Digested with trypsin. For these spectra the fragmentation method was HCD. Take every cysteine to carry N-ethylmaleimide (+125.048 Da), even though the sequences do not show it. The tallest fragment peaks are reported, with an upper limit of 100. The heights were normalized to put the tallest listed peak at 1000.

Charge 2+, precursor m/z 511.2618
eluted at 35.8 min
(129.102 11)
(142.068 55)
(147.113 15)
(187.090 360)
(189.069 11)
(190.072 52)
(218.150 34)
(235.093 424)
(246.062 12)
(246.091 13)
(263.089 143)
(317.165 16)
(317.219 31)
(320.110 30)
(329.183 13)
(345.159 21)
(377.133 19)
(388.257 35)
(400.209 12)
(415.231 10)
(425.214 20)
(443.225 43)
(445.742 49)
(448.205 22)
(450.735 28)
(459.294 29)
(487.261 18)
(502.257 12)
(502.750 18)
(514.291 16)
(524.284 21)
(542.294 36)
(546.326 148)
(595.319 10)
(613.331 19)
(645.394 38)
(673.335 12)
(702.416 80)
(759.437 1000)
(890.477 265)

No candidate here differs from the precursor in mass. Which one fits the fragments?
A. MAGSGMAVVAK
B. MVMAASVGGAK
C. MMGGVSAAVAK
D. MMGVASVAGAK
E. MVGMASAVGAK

Final answer: C, MMGGVSAAVAK. How many b and y ions match? 5 for A, 4 for B, 14 for C, 8 for D and 4 for E.

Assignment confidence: almost certain
Annotation:
mz,ion
129.102,y1-H2O
147.113,y1
189.069,int. MG
218.150,y2
235.093,a2
246.091,int. MGG
263.089,b2
317.219,y3
320.110,b3
329.183,int. VSAA
345.159,int. MGGV
377.133,b4
388.257,y4
445.742,y10++
459.294,y5
502.257,prec-H2O++
502.750,prec-NH3++
546.326,y6
645.394,y7
702.416,y8
759.437,y9
890.477,y10